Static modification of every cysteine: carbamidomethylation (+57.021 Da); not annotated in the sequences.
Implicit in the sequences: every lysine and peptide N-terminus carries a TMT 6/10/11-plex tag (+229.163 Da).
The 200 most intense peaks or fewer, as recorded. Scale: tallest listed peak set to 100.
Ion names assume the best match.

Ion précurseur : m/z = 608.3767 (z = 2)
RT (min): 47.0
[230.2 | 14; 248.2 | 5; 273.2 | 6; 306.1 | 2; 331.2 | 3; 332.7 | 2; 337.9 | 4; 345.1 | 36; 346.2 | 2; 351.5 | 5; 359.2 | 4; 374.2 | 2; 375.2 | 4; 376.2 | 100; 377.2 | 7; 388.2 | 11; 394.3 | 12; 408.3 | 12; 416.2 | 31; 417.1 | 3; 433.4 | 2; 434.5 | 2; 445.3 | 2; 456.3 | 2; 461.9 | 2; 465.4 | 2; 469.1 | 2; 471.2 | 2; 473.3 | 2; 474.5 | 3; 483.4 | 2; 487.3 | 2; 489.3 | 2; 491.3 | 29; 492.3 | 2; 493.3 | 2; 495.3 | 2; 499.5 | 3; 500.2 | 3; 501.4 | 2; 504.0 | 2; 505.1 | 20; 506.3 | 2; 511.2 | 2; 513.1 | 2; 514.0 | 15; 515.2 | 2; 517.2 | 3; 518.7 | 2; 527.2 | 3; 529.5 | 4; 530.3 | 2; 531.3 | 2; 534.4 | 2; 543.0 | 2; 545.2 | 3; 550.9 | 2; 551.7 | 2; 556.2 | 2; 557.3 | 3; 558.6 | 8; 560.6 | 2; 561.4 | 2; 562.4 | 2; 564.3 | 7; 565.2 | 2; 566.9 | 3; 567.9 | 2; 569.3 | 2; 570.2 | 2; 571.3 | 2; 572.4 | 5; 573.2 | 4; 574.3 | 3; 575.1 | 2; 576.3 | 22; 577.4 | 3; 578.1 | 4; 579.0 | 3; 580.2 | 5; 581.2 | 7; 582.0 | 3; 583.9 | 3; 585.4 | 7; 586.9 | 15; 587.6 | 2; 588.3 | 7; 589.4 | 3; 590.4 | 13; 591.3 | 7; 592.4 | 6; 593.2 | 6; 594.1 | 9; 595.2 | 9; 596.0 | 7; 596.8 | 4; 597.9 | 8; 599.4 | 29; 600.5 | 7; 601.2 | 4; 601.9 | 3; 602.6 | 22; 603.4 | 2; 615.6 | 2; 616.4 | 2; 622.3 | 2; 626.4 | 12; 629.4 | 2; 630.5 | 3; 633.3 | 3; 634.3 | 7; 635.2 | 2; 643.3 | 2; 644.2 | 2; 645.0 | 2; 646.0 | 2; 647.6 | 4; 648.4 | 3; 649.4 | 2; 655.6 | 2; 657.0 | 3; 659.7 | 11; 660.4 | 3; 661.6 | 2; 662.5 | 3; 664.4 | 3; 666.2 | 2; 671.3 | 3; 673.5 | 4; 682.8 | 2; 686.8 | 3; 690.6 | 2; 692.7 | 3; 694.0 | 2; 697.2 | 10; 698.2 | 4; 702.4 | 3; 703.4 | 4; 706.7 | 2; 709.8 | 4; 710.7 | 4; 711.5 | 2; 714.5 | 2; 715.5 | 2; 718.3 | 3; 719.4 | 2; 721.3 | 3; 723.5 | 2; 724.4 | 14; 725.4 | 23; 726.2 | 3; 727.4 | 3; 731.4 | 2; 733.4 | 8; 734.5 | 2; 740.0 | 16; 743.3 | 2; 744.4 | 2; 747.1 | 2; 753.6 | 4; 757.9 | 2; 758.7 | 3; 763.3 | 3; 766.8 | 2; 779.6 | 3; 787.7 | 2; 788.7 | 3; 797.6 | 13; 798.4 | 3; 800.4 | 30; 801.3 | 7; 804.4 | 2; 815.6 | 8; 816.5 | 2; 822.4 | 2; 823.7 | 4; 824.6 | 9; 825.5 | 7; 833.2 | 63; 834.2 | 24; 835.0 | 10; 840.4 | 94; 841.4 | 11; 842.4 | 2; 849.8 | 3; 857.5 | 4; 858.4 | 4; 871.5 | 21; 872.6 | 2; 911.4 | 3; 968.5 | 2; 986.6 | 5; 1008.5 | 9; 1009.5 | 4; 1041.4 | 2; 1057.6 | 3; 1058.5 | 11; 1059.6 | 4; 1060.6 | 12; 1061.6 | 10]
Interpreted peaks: b1 (345.1), y1 (376.2), y1 iso1 (377.2), a2 (388.2), b2 (416.2), b2 iso1 (417.1), y2 (491.3), y2 iso1 (492.3), y3 (590.4), y3 iso1 (591.3), precursor-H2O++ (599.4), b4 (626.4), y4 (703.4), b5 (725.4), y5 (800.4), y5 iso1 (801.3), b6 (840.4), b6 iso1 (841.4), y6 (871.5), y6 iso1 (872.6)
Peptide matches:
  DAPIVN[Deamidated]K, secure, 99%
PTMs: deamidation on N6 | Calculated monoisotopic mass: 1214.7276 Da | Matched intensity: 36% | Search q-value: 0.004 | Taxon: Homo sapiens | Precursor neutral mass: 1214.739 Da

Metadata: The sample was prepared from Homo sapiens. Experimental condition: material: formalin-fixed paraffin-embedded tumour tissue; clinical group: soft tissue sarcoma; mixed: 10 sarcoma patient samples plus pooled reference; fraction: high-pH fraction 05. Proteins were subjected to digestion with trypsin. Fragmentation by CID; spectra measured on Orbitrap Fusion Lumos. Fragment tolerance: 0.5 m/z.